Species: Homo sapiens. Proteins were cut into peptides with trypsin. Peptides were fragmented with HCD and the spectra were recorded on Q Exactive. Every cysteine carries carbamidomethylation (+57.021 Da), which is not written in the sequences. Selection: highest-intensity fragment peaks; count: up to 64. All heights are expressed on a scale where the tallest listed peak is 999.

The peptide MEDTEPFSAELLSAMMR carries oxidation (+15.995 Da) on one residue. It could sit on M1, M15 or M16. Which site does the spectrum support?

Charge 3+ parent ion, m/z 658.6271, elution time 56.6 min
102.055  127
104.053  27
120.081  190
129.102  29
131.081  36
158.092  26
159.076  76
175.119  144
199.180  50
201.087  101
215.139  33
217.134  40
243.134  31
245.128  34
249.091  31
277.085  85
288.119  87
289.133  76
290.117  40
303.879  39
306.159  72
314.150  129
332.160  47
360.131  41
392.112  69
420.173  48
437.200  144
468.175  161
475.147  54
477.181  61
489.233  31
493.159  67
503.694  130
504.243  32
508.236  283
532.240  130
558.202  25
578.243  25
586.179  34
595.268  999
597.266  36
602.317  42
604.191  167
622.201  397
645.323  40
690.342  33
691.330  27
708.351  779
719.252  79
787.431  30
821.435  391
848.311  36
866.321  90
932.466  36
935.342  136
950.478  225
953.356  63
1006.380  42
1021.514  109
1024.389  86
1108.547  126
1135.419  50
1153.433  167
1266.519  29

M1 accounts for y5 at 595.268, b5 at 622.201 and y6 at 708.351, which M15 cannot do. There is a fit between y5 at 595.268, b5 at 622.201 and y6 at 708.351 and M1, and none between y5 at 595.268, b5 at 622.201 and y6 at 708.351 and M16. M[+15.9949]EDTEPFSAELLSAMMR, with M1 as the site.

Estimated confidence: near certain, 99%
Peak labels:
102.06	imm E
104.05	imm M
120.08	imm F
131.08	int SA-28
158.09	y1-17
159.08	int SA
175.12	y1
201.09	int AE
215.14	int EL-28
217.13	int PF-28
243.13	int EL
245.13	int PF
249.09	a2
277.09	b2
288.12	int SAE
289.13	y2-17
290.12	int SAM
306.16	y2
314.15	int PFS-18
332.16	int PFS
392.11	b3
420.17	y3-17
437.20	y3
475.15	b4-18
493.16	b4
508.24	y4
532.24	int PFSAE
558.20	b5-64
578.24	y5-17
595.27	y5
604.19	b5-18
622.20	b5
645.32	int PFSAEL
690.34	y6-18
691.33	y6-17
708.35	y6
719.25	b6
821.44	y7
848.31	b7-18
866.32	b7
932.47	y8-18
935.34	b8-18
950.48	y8
953.36	b8
1006.38	b9-18
1021.51	y9
1024.39	b9
1108.55	y10
1135.42	b10-18
1153.43	b10
1266.52	b11